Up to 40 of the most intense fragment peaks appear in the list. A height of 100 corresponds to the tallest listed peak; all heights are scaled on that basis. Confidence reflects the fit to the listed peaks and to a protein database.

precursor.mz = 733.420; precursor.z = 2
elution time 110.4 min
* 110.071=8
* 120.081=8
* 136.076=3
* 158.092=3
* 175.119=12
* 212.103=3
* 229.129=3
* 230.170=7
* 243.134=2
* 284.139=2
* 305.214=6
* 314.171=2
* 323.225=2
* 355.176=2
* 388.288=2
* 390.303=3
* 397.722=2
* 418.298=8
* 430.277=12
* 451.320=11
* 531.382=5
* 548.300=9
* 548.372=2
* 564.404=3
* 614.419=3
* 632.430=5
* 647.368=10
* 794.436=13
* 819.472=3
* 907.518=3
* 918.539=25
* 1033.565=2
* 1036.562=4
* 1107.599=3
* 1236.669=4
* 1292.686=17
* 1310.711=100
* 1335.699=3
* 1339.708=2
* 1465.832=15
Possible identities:
* [+304.2071]-GADVFLEALAR (0.99)
Bonds covered: 8 of 10
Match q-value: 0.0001
From protein: Glycogen [starch] synthase, muscle (Gys1, Q9Z1E4)
Position in protein: 338-348
Measured neutral mass: 1464.825 Da
Order not fixed by the main ion series: G1-A2, L9-A10
Ions assigned:
* 110.071=8 ?
* 120.081=8 immonium F
* 136.076=3 ?
* 158.092=3 y1-NH3
* 175.119=12 y1
* 212.103=3 ?
* 229.129=3 y2-NH3
* 230.170=7 ?
* 243.134=2 ?
* 284.139=2 ?
* 305.214=6 intact tag
* 314.171=2 int(LEA)
* 323.225=2 ?
* 355.176=2 ?
* 388.288=2 ?
* 390.303=3 ?
* 397.722=2 ?
* 418.298=8 ?
* 430.277=12 y4
* 451.320=11 ?
* 531.382=5 ?
* 548.300=9 b3
* 548.372=2 ?
* 564.404=3 ?
* 614.419=3 ?
* 632.430=5 ?
* 647.368=10 b4
* 794.436=13 b5
* 819.472=3 y7
* 907.518=3 b6
* 918.539=25 y8
* 1033.565=2 y9
* 1036.562=4 b7
* 1107.599=3 b8
* 1236.669=4 ?
* 1292.686=17 ?
* 1310.711=100 ?
* 1335.699=3 ?
* 1339.708=2 ?
* 1465.832=15 precursor

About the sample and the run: Species of origin: Mus musculus. Recorded for this sample: material: chondrocytes; extract: total protein (unenriched); fraction: 08. Digestion: trypsin. Mass spectrometer: Orbitrap Fusion Lumos.